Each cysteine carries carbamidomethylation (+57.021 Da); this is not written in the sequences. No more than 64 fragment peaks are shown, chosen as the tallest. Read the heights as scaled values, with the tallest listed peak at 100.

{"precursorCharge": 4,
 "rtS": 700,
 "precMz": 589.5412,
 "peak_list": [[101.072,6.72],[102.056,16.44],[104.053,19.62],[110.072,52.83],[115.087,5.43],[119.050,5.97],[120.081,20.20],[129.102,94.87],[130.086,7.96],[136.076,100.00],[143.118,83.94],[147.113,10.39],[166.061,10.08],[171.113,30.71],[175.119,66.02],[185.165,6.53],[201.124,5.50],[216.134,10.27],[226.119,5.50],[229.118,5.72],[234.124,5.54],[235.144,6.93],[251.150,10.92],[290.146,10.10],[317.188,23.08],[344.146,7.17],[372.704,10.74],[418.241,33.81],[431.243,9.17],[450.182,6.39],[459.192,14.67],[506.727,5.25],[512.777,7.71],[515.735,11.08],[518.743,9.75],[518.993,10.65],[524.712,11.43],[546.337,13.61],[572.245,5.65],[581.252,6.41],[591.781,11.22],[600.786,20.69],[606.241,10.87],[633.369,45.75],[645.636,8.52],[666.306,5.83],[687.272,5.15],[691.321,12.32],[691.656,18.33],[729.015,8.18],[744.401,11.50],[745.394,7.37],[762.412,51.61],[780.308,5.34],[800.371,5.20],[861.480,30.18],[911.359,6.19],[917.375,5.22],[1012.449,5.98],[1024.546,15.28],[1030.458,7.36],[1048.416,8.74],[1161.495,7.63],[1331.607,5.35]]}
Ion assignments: 175.119 is y1; 290.146 is y2; 418.241 is y3; 546.337 is y4; 633.369 is y5; 317.188 is y5++; 762.412 is y6; 861.480 is y7; 431.243 is y7++; 1024.546 is y8; 512.777 is y8++; 645.636 is y15+++; 691.321 is y16+++; 518.743 is y16++++; 729.015 is y17+++; 171.113 is b2; 600.786 is b10++; 1331.607 is b11; 666.306 is b11++; 744.401 is y6-H2O; 372.704 is y6-H2O++; 591.781 is b10-H2O++; 143.118 is a2; 201.124 is internal VE-CO; 216.134 is internal SK; 229.118 is internal VE; 251.150 is internal IH; 102.056 is imm E; 104.053 is imm M; 110.072 is imm H; 136.076 is imm Y; 518.993 is y16++++ M+1; 691.656 is y16+++ M+1
Sequence: AVIHYRDDETMYVESKKDR [99%]
PTMs: none
Precursor mass error: +1.4 ppm
Intensity explained: 70%
Backbone bonds with an ion: 12 of 18
Protein: Actin-related protein 2/3 complex subunit 2 (ARPC2, O15144)
Species: Homo sapiens
Precursor neutral mass: 2354.136 Da

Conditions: Sample: Homo sapiens. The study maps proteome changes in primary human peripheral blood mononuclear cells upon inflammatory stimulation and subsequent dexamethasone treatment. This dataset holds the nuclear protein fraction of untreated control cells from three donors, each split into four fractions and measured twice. Nuclear protein extracts of untreated PBMCs, split into four fractions, digested and analysed by LC-MS/MS on a Q Exactive high-resolution mass spectrometer. Conditions of this sample: material: peripheral blood mononuclear cells; treatment: untreated control; extract: nuclear proteins; method: Q Exactive LC-MS/MS. The proteins were cleaved with trypsin. The fragmentation method was HCD.